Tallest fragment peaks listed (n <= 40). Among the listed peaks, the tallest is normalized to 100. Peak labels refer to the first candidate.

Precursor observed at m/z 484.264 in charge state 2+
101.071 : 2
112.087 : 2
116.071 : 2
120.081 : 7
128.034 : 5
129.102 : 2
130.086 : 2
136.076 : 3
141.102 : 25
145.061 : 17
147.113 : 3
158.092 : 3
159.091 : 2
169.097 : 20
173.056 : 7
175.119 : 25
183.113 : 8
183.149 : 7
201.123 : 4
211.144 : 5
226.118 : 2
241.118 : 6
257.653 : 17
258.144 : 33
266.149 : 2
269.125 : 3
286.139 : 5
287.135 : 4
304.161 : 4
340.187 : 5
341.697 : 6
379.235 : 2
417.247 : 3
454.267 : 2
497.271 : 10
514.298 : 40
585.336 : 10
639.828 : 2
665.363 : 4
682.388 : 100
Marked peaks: 175.119 = y1 +R, 304.161 = y2 +E, 417.247 = y3 +I, 514.298 = y4 +P, 257.653 = y4++, 585.336 = y5 +A, 682.388 = y6 +P, 341.697 = y6++, 173.056 = b1 +(cam)-D, 286.139 = b2 +L, 158.092 = y1-NH3, 287.135 = y2-NH3, 497.271 = y4-NH3, 665.363 = y6-NH3, 145.061 = a1, 258.144 = a2, 141.102 = PA-CO internal, 169.097 = PA internal, 183.149 = LP-CO internal, 211.144 = LP internal, 266.149 = PAP internal, 340.187 = PIE internal, 379.235 = LPAP internal, 112.087 = imm. R-NH3
Candidates, best first:
- (cam)-DLPAPIER	very likely
Mods: carbamidomethylation on the N-terminus; Chemical formula: C42H70N12O14; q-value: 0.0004; Measured neutral mass: 966.513 Da; Residues whose order the peaks leave open: none

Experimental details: Enzyme used for proteolysis: trypsin. Fragmentation: HCD; instrument: Q Exactive HF.